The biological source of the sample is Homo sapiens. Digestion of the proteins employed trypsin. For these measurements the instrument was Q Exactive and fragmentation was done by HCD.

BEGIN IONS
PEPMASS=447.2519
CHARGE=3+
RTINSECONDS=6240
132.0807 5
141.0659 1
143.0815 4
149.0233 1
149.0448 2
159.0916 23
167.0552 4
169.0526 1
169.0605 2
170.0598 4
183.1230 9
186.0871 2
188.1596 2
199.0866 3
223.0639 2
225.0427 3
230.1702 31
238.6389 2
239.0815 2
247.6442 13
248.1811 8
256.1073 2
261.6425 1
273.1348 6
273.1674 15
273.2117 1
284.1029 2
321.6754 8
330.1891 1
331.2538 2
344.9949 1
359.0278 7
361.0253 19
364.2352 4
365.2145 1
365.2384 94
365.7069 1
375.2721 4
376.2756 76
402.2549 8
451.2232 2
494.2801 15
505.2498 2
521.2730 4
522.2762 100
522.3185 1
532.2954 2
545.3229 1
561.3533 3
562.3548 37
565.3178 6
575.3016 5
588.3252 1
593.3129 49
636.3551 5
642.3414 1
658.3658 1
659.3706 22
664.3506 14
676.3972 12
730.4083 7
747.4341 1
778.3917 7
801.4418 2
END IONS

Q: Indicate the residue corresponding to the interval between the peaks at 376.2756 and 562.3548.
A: The gap amounts to 186.0792; the matching residue is tryptophan (W) at residue mass 186.0793.

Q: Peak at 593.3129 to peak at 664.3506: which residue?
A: Observed 71.0377, residue mass 71.0371, matched to alanine (A).

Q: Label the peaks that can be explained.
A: 376.2756: y1 +K(+229.16) | 562.3548: y2 +W | 676.3972: y3 +N | 747.4341: y4 +A | 522.2762: b2 +(+229.16)-YE | 593.3129: b3 +A | 664.3506: b4 +A | 778.3917: b5 +N | 545.3229: y2-NH3 | 273.1674: y2-NH3++ | 659.3706: y3-NH3 | 330.1891: y3-NH3++ | 730.4083: y4-NH3 | 365.7069: y4-NH3++ | 801.4418: y5-NH3 | 575.3016: b3-H2O | 365.2384: a1 | 494.2801: a2 | 565.3178: a3 | 636.3551: a4 | 143.0815: internal-AA | 186.0871: internal-AN | 159.0916: W immonium | 230.1702: whole tag

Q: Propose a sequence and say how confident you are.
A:
1. (+229.16)-YEAANWK(+229.16) (98%)